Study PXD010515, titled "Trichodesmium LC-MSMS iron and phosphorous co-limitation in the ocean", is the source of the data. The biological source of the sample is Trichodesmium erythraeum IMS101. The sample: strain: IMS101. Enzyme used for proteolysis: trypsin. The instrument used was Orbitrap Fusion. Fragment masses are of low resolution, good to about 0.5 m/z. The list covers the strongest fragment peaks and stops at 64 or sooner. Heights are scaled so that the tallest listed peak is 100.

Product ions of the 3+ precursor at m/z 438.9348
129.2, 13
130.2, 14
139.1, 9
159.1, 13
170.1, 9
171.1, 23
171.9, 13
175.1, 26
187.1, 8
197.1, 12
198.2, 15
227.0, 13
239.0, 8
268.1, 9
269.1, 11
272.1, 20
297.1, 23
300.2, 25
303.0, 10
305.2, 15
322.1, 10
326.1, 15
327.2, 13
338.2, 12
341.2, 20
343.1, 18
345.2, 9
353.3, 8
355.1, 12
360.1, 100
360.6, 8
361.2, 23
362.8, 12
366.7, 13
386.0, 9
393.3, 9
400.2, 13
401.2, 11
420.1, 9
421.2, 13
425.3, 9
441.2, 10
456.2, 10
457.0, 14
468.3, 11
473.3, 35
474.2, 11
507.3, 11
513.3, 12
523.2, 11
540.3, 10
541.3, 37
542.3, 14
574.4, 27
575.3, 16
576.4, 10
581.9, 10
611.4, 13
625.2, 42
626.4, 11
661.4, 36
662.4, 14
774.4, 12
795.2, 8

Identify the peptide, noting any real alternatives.
KLLWLSTLGQR
Probability correct: 99%

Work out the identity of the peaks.
- y_3, 360.1
- b_4, 541.3
- y_6, 661.4
- y_4, 473.3
- y_5, 574.4
- y_1, 175.1
- y_3-NH3, 343.1
- b_4 M+1, 542.3
- y_6 M+1, 662.4
- Imm-W, 159.1
- b_3, 355.1
- b_3-NH3, 338.2
- a_4, 513.3
- y_7, 774.4
- y_4 M+1, 474.2
- y_2, 303.0
- y_4-NH3, 456.2

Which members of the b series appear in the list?
b3 and b4.

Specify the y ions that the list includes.
y1, y2, y3, y4, y5, y6 and y7.

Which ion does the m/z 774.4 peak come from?
What appears at m/z 774.4 is y_7, namely the last 7 residues (LSTLGQR), charge 1+.